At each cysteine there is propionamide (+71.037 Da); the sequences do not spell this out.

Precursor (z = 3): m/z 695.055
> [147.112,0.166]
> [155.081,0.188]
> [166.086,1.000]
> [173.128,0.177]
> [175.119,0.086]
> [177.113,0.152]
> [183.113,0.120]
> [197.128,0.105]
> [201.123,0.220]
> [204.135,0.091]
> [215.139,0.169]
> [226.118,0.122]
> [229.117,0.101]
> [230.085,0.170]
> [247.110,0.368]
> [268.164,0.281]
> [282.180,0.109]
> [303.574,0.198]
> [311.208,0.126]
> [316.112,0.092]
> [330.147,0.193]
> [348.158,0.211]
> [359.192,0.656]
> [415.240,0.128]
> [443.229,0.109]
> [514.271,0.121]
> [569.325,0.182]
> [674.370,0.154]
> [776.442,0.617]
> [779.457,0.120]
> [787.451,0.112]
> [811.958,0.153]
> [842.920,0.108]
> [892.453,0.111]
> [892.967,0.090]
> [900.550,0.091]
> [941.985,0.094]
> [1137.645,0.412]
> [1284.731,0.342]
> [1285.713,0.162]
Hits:
1) VM(+15.99)TIAPGLFGT(-18.01)PLLTTLPDK: fairly high
PTMs: oxidation on M2 and dehydration on T11
Source protein: 3-hydroxyacyl-CoA dehydrogenase type-2 (HSD17B10, O02691)
Protein positions: 193-212
Neutral mass: 2082.143 Da
Annotation:
y1: 147.11
y3: 359.19
y6: 674.37
y7: 787.45
y8: 900.55
y11: 1137.65
y11 2+: 569.33
y12: 1284.73
y15 2+: 776.44
y16 2+: 811.96
b2: 247.11
b3: 348.16
b2-CH4SO: 183.11
b3-H2O: 330.15
b4-H2O: 443.23
b5-H2O: 514.27
internal PG: 155.08
internal TI-H2O: 197.13
internal TI: 215.14
internal APG: 226.12
internal PGL: 268.16
internal IAP: 282.18

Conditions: The biological source of the sample is Bos taurus. Experimental condition: strain: German Holstein; material: kidney cortex and medulla; medium: total mixed ration, 15% crude protein. The peptides come from proteins digested with trypsin. The experiment used Q Exactive HF as its mass spectrometer.